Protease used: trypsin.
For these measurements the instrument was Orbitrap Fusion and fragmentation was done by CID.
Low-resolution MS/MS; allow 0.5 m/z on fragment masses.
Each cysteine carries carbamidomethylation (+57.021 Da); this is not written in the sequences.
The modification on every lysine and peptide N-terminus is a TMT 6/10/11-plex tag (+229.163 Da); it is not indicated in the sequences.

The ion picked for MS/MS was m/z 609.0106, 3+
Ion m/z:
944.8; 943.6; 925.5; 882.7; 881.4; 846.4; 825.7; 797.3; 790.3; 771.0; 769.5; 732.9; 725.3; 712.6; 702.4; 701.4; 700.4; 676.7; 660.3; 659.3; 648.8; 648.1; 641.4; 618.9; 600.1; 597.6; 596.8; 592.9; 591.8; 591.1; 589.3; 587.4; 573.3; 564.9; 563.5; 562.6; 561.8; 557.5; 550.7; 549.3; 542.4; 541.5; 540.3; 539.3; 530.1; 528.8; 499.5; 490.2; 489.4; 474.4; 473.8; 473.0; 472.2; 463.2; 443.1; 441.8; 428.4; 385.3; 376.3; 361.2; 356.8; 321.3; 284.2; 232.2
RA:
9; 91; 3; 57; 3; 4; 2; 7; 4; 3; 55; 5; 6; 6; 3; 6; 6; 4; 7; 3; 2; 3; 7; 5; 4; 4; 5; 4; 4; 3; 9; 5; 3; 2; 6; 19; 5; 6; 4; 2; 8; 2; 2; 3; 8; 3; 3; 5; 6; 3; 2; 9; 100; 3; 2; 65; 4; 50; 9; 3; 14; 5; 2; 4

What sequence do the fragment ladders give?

The precursor m/z of 609.0106 at charge 3+ translates to a neutral mass of 1824.010 Da.

y ladder, starting at 19.018 for water plus a proton, read from the C-terminus:
y2 232.2: +213.2 = tentatively G + R, or N + V, order unknown
y3 361.2: +129.0 = E
y4 474.4: +113.2 = L/I
y5 589.3: +114.9 = D
y6 660.3: +71.0 = A
y7 846.4: +186.1 = W
y8 943.6: +97.2 = P
From the last y ion to the intact peptide (MH+): 881.4 = unidentified residues

Stepping through the b ions from the N-terminus, beginning from a proton (1.007):
b(n) 542.4: +541.4 = a gap consistent with R + R, after taking off the terminal +229.16
b(n) 641.4: +99.0 = V
b(n) 712.6: +71.2 = A
b(n) 769.5: +56.9 = G
b(n) 882.7: +113.2 = L/I

So far the sequence reads [541.4]VAGLPWADLE[213.2], with masses in place of the unread parts. Any L could be I.

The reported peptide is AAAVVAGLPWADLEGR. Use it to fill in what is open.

[TMT6plex]-AAAV accounts for the 541.4 gap (calc. 541.343).
GR accounts for the 213.2 gap (calc. 213.123).
The whole peptide comes to 1824.010 Da, against 1824.010 measured.

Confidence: very high
Fragment matches:
y2 232.2
y3 361.2
y4 474.4
y5 589.3
y6 660.3
y7 846.4
y8 943.6
y8(2+) 472.2
b4 542.4
b5 641.4
b6 712.6
b6(2+) 356.8
b7 769.5
b7(2+) 385.3
b8 882.7
b8(2+) 441.8